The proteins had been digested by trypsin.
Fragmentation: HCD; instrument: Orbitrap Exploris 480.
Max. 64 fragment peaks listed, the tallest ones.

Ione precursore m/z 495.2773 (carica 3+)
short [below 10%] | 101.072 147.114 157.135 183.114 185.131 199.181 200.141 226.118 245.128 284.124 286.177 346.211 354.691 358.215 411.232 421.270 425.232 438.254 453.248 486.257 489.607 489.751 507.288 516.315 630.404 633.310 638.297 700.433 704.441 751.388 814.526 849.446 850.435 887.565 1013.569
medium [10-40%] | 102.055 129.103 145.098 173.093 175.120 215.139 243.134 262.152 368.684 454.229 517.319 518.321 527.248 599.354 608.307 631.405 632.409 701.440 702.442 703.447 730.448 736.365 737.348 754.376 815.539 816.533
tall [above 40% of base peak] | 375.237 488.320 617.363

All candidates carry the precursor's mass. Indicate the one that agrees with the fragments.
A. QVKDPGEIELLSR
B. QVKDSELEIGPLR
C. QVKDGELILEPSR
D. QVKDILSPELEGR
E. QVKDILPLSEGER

It is A, QVKDPGEIELLSR. b and y ions matched: 9 for A, 3 for B, 4 for C, 3 for D and 3 for E.

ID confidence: almost certain, 99%
Fragment ions: y1+ (175.120), y2+ (262.152), y3+ (375.237), y4+ (488.320), y5+ (617.363), y6+ (730.448), y9+ (1013.569), y9++ (507.288), b7+ (754.376), y2-NH3+ (245.128), y3-NH3+ (358.215), y5-H2O+ (599.354), b4-H2O+ (453.248), b4-NH3+ (454.229), b6-NH3+ (608.307), b7-H2O+ (736.365), b7-NH3+ (737.348), b7-H2O++ (368.684), b8-H2O+ (849.446), b8-NH3+ (850.435), b8-H2O++ (425.232), b9-H2O++ (489.751), a1+ (101.072), a2+ (200.141), parent-NH3+++ (489.607), int EI-CO (215.139), int EI (243.134), int PGE (284.124), E immonium (102.055)